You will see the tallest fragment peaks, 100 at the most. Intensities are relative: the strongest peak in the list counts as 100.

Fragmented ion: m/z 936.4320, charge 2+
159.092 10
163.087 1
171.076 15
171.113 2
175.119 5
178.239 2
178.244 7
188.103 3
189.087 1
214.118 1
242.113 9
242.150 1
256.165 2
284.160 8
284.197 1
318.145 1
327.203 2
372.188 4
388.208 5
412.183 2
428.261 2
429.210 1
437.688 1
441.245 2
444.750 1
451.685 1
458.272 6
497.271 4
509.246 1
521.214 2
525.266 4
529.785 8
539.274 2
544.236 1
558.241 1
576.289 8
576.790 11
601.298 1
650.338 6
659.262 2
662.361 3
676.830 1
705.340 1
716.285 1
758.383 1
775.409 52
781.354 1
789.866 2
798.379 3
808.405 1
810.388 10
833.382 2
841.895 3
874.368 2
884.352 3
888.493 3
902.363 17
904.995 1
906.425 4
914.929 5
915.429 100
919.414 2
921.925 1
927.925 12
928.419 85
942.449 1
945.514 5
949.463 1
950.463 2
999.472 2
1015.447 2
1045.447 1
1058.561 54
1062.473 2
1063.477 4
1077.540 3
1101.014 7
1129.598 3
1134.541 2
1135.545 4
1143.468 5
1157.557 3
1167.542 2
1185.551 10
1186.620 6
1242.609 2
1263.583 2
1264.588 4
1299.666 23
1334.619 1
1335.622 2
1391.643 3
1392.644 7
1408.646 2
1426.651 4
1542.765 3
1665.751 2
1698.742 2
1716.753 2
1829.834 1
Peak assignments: 159.092 Imm-W; 163.087 a1; 175.119 y1; 509.246 y5; 521.214 b4; 576.289 y11++; 576.790 y11++ iso1; 810.388 y8; 927.925 parent-NH3++; 949.463 y9-NH3; 1045.447 b9-NH3; 1062.473 b9; 1134.541 y11-NH3; 1263.583 y12-NH3; 1334.619 y13-NH3; 1335.622 y13-NH3 iso1; 1391.643 y14-NH3
Top hit: [Carbamyl]-FSWGAEGQRPGFGYGGR, probability 0.35; else none of these, probability 0.65
Observed mass: 1870.849 Da

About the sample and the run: Derived from Homo sapiens. The enzyme used for digestion was trypsin. The peptide ions were fragmented by HCD; the mass spectrometer was Orbitrap Fusion Lumos.